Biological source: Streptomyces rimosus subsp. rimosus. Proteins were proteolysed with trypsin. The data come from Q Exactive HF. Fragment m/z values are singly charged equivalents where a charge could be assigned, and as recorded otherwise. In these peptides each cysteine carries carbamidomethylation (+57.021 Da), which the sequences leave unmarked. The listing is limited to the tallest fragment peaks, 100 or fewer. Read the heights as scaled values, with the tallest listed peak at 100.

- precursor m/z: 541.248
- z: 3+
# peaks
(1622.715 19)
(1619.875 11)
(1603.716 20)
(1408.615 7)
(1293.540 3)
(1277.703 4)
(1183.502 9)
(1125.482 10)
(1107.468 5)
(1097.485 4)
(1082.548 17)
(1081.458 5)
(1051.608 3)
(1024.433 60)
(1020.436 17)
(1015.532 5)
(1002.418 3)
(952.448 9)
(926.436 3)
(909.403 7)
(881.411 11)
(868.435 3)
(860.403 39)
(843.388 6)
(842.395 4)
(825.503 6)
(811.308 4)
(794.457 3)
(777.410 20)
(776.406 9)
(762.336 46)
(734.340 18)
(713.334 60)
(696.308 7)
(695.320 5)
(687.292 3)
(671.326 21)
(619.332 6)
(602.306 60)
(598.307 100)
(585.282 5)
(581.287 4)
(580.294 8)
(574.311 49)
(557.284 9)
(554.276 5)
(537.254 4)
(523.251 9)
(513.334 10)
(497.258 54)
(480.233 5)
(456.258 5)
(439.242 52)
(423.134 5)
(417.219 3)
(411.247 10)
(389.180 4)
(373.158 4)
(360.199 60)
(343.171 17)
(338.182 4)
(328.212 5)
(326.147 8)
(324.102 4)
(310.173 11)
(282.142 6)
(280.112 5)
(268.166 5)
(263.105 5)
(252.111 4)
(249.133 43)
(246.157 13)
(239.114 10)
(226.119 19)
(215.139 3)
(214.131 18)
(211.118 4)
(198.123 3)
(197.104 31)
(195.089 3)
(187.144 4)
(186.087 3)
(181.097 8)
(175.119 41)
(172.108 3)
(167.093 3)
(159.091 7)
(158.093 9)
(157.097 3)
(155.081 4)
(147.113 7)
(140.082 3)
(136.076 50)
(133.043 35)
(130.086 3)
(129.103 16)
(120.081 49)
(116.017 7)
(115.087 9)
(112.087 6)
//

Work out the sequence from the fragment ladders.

The precursor ion (m/z 541.248, charge 3+) has a neutral mass of 1620.722 Da.

The y-ion series, read from the C-terminus, with a start of 19.018 (water plus a proton):
y1 175.119: +156.101 = R
y2 246.157: +71.038 = A
y3 360.199: +114.042 = N
y4 497.258: +137.059 = H
y5 598.307: +101.049 = T
y6 713.334: +115.027 = D
y7 860.403: +147.069 = F
y8 1020.436: +160.033 = C(+57.02)
y9 1183.502: +163.066 = Y
y11 1408.615: +225.113 = a gap consistent with P + Q
Going from the last y ion to the whole peptide (MH+): 213.11 = a gap consistent with G + R, or N + V

b ions: N-terminus first, starting mass one proton (1.007):
b2 214.131: +213.124 = a gap consistent with G + R, or N + V
b4 439.242: +225.111 = a gap consistent with P + Q
b5 602.306: +163.064 = Y
b6 762.336: +160.030 = C(+57.02)
b7 909.403: +147.067 = F
b8 1024.433: +115.030 = D
b9 1125.482: +101.049 = T

That gives <gap 213.124><gap 225.111>YCFDTHNAR; these steps do not settle the rest.

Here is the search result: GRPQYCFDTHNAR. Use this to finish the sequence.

213.124 = GR (calculated 213.123)
225.111 = PQ (calculated 225.111)
The whole peptide comes to 1620.722 Da, against 1620.722 measured.

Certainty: 99%
Assignments: y1 175.119 | y2 246.157 | y3 360.199 | y4 497.258 | y4++ 249.133 | y5 598.307 | y6 713.334 | y7 860.403 | y8 1020.436 | y9 1183.502 | y11 1408.615 | b2 214.131 | b4 439.242 | b5 602.306 | b6 762.336 | b7 909.403 | b8 1024.433 | b9 1125.482 | y1-NH3 158.093 | y3-NH3 343.171 | y4-NH3 480.233 | y5-H2O 580.294 | y6-H2O 695.320 | y6-NH3 696.308 | y7-H2O 842.395 | y8-H2O 1002.418 | y10-H2O 1293.540 | b2-NH3 197.104 | b4-H2O++ 211.118 | b5-NH3 585.282 | b6-NH3++ 373.158 | b9-H2O 1107.468 | a4 411.247 | a5 574.311 | a6 734.340 | a7 881.411 | a9 1097.485 | int. NA 186.087 | int. PQ-CO 198.123 | int. PQ 226.119 | int. TH 239.114 | int. HN 252.111 | int. FD 263.105 | int. YC 324.102 | int. PQY 389.180 | int. CFD 423.134 | int. PQYCFD 811.308 | R-NH3 immonium 112.087 | F immonium 120.081 | C(cam) immonium 133.043 | Y immonium 136.076